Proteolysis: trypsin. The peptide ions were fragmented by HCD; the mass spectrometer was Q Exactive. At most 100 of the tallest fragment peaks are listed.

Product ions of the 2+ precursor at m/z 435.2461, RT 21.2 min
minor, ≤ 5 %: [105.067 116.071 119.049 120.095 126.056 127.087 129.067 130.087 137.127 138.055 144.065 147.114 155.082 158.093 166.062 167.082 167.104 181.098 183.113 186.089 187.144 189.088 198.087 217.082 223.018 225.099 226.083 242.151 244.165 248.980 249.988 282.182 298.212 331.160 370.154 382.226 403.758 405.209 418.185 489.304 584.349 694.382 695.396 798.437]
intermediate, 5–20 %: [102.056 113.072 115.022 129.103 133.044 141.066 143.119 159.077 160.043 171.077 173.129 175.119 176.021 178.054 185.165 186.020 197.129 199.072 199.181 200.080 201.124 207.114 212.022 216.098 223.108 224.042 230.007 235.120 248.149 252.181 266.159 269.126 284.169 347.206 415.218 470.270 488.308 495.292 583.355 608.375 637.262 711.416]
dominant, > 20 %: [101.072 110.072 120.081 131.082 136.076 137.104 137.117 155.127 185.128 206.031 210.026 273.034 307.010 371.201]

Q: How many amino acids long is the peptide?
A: The peptide has 8 residues.

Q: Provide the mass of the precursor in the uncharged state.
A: Mass (neutral) 868.478 Da, computed as (m/z − 1.00728) × 2.

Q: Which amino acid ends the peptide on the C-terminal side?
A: Residue: lysine (K).

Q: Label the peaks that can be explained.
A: 137.12 (y1-H2O); 155.13 (y1); 371.20 (y3); 101.07 (immonium Q); 131.08 (a2); 102.06 (immonium E); 583.36 (y5); 159.08 (b2); 470.27 (y4); 266.16 (y2-H2O); 347.21 (y6-H2O 2+); 269.13 (b3-H2O); 141.07 (b2-H2O); 284.17 (y2); 711.42 (y6); 798.44 (y7); 694.38 (y6-NH3)

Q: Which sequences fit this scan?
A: ASQLVSEK[Label:13C(6)15N(2)]
Probability correct: 0.99

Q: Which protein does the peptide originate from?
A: Endophilin-A2 (SH3GL1, Q99961, Homo sapiens), residues 13 to 20.

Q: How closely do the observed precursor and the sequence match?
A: Expected m/z 435.2445; deviation +3.6 ppm.

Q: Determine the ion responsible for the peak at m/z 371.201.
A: The peak at m/z 371.201 comes from y3, that is, the last 3 residues (SEK), charge 1+.

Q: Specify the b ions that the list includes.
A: b2.